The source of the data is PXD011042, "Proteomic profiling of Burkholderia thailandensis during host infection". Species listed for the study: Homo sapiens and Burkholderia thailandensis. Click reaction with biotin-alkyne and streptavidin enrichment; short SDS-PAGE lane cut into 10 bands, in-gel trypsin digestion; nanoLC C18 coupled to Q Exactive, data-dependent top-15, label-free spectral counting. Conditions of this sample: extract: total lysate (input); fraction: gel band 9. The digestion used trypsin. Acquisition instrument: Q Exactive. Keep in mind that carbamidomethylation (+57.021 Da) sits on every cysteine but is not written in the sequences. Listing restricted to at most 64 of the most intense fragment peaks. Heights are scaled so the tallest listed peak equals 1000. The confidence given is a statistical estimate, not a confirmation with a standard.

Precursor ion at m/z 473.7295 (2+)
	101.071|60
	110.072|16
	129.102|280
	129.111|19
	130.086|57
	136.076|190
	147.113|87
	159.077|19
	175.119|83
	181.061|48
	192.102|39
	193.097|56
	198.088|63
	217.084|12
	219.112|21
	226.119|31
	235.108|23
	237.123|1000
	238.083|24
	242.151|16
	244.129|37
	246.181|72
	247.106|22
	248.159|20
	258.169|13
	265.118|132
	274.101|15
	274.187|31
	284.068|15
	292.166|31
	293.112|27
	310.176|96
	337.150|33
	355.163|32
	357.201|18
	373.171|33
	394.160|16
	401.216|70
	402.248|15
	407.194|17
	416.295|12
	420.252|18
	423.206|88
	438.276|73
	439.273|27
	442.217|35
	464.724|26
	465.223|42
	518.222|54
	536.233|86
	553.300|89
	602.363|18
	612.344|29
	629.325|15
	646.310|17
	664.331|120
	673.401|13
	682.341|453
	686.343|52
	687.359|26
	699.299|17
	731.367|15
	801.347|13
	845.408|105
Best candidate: TYEDKYK
Estimated confidence: confident, 99%
Mods: none
Formula: C43H63N9O15
Theoretical neutral mass: 945.4444 Da
Precursor error: +0.1 ppm
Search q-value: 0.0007
Protein: Periplasmic binding family protein (C7S16_3639, A0AAW9D070)
Position in protein: 272-278
Protein's organism: Burkholderia thailandensis
Order not fixed by the main ion series: none
Labelled peaks:
	101.071|60 = ?
	110.072|16 = ?
	129.102|280 = y(1)-H2O
	129.111|19 = ?
	130.086|57 = y(1)-NH3
	136.076|190 = imm(Y)
	147.113|87 = y(1)
	159.077|19 = ?
	175.119|83 = ?
	181.061|48 = ?
	192.102|39 = ?
	193.097|56 = ?
	198.088|63 = ?
	217.084|12 = ?
	219.112|21 = ?
	226.119|31 = ?
	235.108|23 = ?
	237.123|1000 = a(2)
	238.083|24 = ?
	242.151|16 = ?
	244.129|37 = int. DK
	246.181|72 = ?
	247.106|22 = b(2)-H2O
	248.159|20 = ?
	258.169|13 = ?
	265.118|132 = b(2)
	274.101|15 = ?
	274.187|31 = ?
	284.068|15 = ?
	292.166|31 = y(2)-H2O
	293.112|27 = int. YE
	310.176|96 = y(2)
	337.150|33 = ?
	355.163|32 = int. EDK-H2O
	357.201|18 = ?
	373.171|33 = int. EDK
	394.160|16 = b(3)
	401.216|70 = ?
	402.248|15 = ?
	407.194|17 = int. DKY
	416.295|12 = ?
	420.252|18 = ?
	423.206|88 = y(6)++
	438.276|73 = y(3)
	439.273|27 = ?
	442.217|35 = ?
	464.724|26 = parent-H2O++
	465.223|42 = parent-NH3++
	518.222|54 = ?
	536.233|86 = int. YEDK
	553.300|89 = y(4)
	602.363|18 = ?
	612.344|29 = ?
	629.325|15 = ?
	646.310|17 = ?
	664.331|120 = y(5)-H2O
	673.401|13 = ?
	682.341|453 = y(5)
	686.343|52 = ?
	687.359|26 = ?
	699.299|17 = ?
	731.367|15 = ?
	801.347|13 = ?
	845.408|105 = y(6)